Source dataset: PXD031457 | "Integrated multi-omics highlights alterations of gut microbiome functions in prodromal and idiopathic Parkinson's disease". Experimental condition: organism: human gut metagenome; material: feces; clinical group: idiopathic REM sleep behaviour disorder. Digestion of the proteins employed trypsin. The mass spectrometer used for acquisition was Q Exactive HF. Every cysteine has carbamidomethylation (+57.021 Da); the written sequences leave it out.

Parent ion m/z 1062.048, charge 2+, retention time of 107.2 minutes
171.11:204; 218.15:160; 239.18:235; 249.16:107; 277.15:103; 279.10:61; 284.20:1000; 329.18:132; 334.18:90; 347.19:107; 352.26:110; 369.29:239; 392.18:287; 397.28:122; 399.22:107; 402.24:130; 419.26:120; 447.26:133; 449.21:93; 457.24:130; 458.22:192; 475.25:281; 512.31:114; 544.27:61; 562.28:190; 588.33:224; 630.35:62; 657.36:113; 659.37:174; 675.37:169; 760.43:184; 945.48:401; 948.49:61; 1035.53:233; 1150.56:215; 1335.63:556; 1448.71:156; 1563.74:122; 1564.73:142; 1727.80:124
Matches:
1. IGLLYDIGQDSSTTAIQEAK, very high
Theoretical neutral mass: 2122.0794 Da
Cleavages seen: 15 of 19
Observed mass: 2122.081 Da
Order not fixed by the main ion series: I1-G2, G8-Q9, S12-T13, A19-K20
Assigned peaks: 171.11 b2 | 218.15 y2 | 249.16 int(LY-CO) | 277.15 int(LY) | 279.10 int(YD) | 284.20 b3 | 329.18 y3-H2O | 347.19 y3 | 369.29 a4 | 392.18 int(LYD) | 397.28 b4 | 447.26 int(GLLY) | 449.21 int(YDIG) | 457.24 y4-H2O | 458.22 y4-NH3 | 475.25 y4 | 588.33 y5 | 657.36 b6-H2O | 659.37 y6 | 675.37 b6 | 760.43 y7 | 948.49 y9 | 1035.53 y10 | 1150.56 y11 | 1335.63 y13 | 1448.71 y14 | 1563.74 y15 | 1564.73 y15 M+1